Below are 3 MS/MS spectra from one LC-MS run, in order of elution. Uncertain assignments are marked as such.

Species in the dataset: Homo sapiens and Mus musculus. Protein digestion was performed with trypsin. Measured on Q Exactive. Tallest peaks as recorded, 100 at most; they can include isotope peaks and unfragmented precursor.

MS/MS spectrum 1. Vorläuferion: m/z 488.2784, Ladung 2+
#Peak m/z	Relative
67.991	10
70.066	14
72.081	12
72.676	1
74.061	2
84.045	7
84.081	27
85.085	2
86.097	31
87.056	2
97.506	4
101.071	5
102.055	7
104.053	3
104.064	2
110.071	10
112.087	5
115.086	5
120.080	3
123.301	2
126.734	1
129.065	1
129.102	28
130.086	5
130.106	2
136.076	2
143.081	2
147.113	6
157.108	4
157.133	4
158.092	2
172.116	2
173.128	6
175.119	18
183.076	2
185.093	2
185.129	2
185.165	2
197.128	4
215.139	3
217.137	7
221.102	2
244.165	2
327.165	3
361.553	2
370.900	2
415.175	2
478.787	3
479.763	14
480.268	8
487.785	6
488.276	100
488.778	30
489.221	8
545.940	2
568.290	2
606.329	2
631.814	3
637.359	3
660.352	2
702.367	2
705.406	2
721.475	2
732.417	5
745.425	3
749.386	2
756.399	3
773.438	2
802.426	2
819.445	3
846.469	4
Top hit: RNVGFQVR
ID confidence: 90%
Monoisotopic mass: 974.5410 Da
Bonds covered: 5 of 7
Assignments:
imm(V)	72.08
imm(Q-NH3)	84.05
imm(N)	87.06
imm(Q)	101.07
imm(R-NH3)	112.09
imm(F)	120.08
y1-H2O	157.11
y1-NH3	158.09
y1	175.12
precursor-NH3^2	479.76
precursor-NH3^2 M+1	480.27
precursor^2	488.28
precursor^2 M+1	488.78
y5	606.33
b6	702.37
y6	705.41
y7-NH3	802.43
y7	819.45

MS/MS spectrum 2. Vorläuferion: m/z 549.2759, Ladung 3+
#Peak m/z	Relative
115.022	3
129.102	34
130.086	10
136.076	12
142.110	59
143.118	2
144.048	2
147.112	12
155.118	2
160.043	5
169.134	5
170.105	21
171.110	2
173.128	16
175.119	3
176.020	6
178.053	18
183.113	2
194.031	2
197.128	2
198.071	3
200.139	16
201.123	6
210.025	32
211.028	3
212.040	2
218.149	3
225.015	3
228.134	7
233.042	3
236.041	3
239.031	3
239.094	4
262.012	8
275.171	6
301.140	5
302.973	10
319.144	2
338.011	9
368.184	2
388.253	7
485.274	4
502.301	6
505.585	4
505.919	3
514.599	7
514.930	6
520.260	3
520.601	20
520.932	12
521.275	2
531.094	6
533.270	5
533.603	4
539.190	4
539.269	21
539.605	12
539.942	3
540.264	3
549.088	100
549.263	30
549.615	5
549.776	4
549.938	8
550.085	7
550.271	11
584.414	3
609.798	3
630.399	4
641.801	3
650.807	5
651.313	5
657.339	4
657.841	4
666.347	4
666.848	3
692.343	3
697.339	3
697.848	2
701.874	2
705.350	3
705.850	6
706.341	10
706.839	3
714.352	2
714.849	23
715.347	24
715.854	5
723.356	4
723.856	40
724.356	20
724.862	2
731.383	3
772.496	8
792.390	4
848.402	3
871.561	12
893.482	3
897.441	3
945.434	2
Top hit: no peptide assigned

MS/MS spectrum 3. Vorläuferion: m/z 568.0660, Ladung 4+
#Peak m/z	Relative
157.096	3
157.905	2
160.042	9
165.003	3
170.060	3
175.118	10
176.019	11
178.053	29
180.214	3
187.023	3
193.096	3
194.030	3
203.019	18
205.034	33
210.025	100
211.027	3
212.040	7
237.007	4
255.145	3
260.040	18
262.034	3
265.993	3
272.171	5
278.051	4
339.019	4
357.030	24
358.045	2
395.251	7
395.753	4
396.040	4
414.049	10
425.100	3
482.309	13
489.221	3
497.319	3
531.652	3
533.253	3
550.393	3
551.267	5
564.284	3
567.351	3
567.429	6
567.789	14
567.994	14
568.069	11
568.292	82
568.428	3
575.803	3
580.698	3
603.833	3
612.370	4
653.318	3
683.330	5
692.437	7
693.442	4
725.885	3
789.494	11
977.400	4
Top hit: not identified